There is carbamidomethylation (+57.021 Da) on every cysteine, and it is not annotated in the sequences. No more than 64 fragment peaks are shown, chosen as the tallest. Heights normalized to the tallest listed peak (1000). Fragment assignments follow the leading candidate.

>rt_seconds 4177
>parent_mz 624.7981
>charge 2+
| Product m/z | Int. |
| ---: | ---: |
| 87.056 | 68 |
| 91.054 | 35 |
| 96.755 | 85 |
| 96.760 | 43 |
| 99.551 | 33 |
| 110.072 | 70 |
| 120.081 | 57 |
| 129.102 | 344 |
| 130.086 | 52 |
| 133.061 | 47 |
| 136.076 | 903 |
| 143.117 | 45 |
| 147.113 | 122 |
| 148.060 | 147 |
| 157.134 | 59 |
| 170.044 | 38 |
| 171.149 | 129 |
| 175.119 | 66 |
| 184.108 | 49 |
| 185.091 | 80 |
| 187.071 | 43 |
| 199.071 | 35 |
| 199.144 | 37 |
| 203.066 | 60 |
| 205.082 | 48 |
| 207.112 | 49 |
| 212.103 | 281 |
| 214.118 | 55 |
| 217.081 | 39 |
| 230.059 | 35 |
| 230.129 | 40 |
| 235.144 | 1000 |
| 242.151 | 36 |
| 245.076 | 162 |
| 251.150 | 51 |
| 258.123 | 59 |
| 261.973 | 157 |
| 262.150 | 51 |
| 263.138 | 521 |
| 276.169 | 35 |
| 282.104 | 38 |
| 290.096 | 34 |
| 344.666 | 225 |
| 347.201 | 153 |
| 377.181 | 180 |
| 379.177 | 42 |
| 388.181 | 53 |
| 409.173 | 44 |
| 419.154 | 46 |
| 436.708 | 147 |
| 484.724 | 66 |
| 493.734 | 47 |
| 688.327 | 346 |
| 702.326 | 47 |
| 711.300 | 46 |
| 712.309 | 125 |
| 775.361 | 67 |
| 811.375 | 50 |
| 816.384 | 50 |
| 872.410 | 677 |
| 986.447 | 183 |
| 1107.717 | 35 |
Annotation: 175.12 = y1+, 276.17 = y2+, 347.20 = y3+, 688.33 = y6+, 344.67 = y6++, 775.36 = y7+, 388.18 = y7++, 872.41 = y8+, 436.71 = y8++, 986.45 = y9+, 493.73 = y9++, 263.14 = b2+, 377.18 = b3+, 379.18 = y7-H2O++, 484.72 = y9-H2O++, 235.14 = a2+, 184.11 = int NP-CO, 185.09 = int PS, 187.07 = int DA, 212.10 = int NP, 214.12 = int VN, 217.08 = int ED-CO, 245.08 = int ED, 87.06 = imm. N, 136.08 = imm. Y
Putative peptide: YVNPSPEDATR
Estimated confidence: confident
Also possible: none found
Mods: none; Calculated mass: 1247.5782 Da; Mass error: +2.7 ppm; Bond coverage: 7 of 10; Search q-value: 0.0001; Source protein: EF-hand domain-containing protein 1 (TRIADDRAFT_38534, B3SDH5); Protein positions: 422-432

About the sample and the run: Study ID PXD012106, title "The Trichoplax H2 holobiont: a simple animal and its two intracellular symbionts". Derived from Trichoplax sp. H2. Experimental condition: material: whole animals. Proteins were subjected to digestion with trypsin. Precursors were fragmented using HCD; instrument: Q Exactive.